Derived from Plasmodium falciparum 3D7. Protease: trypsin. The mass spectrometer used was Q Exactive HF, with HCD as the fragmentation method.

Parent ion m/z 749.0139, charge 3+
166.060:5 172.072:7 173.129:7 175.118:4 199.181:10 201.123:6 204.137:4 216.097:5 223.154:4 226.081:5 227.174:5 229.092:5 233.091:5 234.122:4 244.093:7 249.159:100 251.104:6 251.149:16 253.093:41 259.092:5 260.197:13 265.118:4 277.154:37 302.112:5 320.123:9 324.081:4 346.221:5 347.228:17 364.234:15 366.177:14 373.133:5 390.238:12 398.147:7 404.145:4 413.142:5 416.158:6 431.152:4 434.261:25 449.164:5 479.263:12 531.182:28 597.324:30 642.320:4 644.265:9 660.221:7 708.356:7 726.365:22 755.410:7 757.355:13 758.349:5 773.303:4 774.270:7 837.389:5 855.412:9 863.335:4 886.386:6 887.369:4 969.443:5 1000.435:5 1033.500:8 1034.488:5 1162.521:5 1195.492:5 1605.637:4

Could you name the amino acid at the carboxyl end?
It is lysine (K).

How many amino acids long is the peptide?
Peptide length = 18 residues.

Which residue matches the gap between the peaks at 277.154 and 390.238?
Observed difference: 113.084. Matching residue: leucine or isoleucine (L/I). Residue mass: 113.084.

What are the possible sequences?
YIIIHDYDENNEEYSSIK
Match confidence: 99%
Could also be: n/a

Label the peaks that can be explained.
260.197 = y2; 347.228 = y3; 434.261 = y4; 597.324 = y5; 726.365 = y6; 855.412 = y7; 969.443 = y8; 1605.637 = y13; 277.154 = b2; 390.238 = b3; 755.410 = b6; 1033.500 = b8; 708.356 = y6-H2O; 837.389 = y7-H2O; 863.335 = y14-NH3++; 249.159 = a2; 173.129 = int SI-CO; 199.181 = int II-CO; 201.123 = int SI; 216.097 = int EN-CO; 223.154 = int IH-CO; 226.081 = int EN-H2O; 227.174 = int II; 229.092 = int NN; 233.091 = int YS-H2O; 244.093 = int EN; 251.104 = int YS; 251.149 = int IH; 253.093 = int HD; 259.092 = int EE; 364.234 = int IIH; 366.177 = int IHD; 373.133 = int NEE; 416.158 = int HDY; 479.263 = int IIHD; 531.182 = int HDYD

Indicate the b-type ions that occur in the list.
b2, b3, b6 and b8.

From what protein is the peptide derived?
Acyl-CoA synthetase (PF3D7_0619500, C6KT35), residues 104 to 121.

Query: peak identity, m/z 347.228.
It is y3 at m/z 347.228: the last 3 residues (SIK), charge 1+.